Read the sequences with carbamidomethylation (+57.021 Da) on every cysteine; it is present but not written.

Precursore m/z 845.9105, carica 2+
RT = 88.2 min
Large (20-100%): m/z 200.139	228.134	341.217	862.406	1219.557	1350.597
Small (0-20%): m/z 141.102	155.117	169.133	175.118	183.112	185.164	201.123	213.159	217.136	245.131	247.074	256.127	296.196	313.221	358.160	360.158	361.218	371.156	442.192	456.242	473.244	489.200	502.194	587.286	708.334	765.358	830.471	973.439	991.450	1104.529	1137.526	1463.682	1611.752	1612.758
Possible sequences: {"NILMDLEPGTMDSVR": "99%"}
Formula: C70H119N19O25S2; Theoretical neutral mass: 1689.8066 Da; Mass error: -0.1 ppm; Intensity explained: 87%; Bonds covered: 10 of 14; Protein's organism: Phaeocystis antarctica; Order not fixed by the main ion series: N1-I2, T10-D12, S13-V14
Peak assignments: y8 at 862.41 | a2 at 200.14 | b2 at 228.13 | b3 at 341.22 | y11 at 1219.56 | y12 at 1350.60 | y10 at 1104.53 | y3 at 361.22 | y9 at 991.45 | y13 at 1463.68 | LMD internal at 360.16 | y1 at 175.12 | y9-H2O at 973.44 | b5 at 587.29 | y7 at 765.36 | LM-CO internal at 217.14 | a3 at 313.22 | DLE internal at 358.16 | MD internal at 247.07 | LM internal at 245.13 | y6 at 708.33 | ILMD internal at 473.24 | PGTMD internal at 502.19 | PGT internal at 256.13 | MDLE internal at 489.20

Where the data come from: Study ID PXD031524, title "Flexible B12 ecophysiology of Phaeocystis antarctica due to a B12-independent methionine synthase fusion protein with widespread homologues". Species sampled: Phaeocystis antarctica. Proteolysis: trypsin. Note that the instrument was Q Exactive.